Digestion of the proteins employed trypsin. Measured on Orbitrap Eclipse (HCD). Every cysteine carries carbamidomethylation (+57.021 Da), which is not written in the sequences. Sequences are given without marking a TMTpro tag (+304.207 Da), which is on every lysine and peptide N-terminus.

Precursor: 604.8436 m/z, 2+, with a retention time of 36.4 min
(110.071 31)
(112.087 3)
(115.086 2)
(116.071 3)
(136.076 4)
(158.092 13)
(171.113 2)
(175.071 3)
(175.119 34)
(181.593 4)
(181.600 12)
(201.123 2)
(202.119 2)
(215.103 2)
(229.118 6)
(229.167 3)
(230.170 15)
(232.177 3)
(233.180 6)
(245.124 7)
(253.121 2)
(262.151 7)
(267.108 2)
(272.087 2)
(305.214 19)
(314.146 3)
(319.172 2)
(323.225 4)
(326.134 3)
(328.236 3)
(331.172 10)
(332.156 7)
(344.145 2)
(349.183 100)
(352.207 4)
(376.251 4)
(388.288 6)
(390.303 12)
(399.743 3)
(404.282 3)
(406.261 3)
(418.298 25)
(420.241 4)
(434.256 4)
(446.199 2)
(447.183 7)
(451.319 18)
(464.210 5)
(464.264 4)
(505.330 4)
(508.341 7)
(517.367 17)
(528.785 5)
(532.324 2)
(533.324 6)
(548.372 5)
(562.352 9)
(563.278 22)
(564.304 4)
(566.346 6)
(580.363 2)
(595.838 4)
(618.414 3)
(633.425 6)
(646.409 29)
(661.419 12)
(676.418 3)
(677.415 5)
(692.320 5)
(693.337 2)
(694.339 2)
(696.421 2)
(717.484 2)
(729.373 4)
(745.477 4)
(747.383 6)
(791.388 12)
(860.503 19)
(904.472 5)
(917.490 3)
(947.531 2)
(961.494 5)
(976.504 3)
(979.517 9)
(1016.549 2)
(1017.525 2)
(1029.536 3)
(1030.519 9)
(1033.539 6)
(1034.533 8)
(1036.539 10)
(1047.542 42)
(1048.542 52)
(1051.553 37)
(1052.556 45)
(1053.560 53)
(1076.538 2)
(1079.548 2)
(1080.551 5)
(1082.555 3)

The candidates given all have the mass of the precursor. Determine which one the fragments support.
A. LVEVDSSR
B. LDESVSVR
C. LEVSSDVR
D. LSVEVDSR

Final answer: A, LVEVDSSR.

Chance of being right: 0.99
Marked peaks:
y_3: 349.183
y_1: 175.119
b_3: 646.409
b_1: 418.298
y_5: 563.278
cleaved tag: 305.214
b_5: 860.503
b_2: 517.367
y_1-NH3: 158.092
y_7: 791.388
a_1: 390.303
y_3-H2O: 331.172
y_2-NH3: 245.124
y_2: 262.151
y_3-NH3: 332.156
y_4-NH3: 447.183
y_4: 464.210
y_6: 692.320
b_4: 745.477
precursor-H2O++: 595.838
a_3: 618.414
imm R-NH3: 112.087
int. EVD-H2O: 326.134
b_6: 947.531
y_4-H2O: 446.199
int. EVD: 344.145
b_7-H2O: 1016.549
a_4: 717.484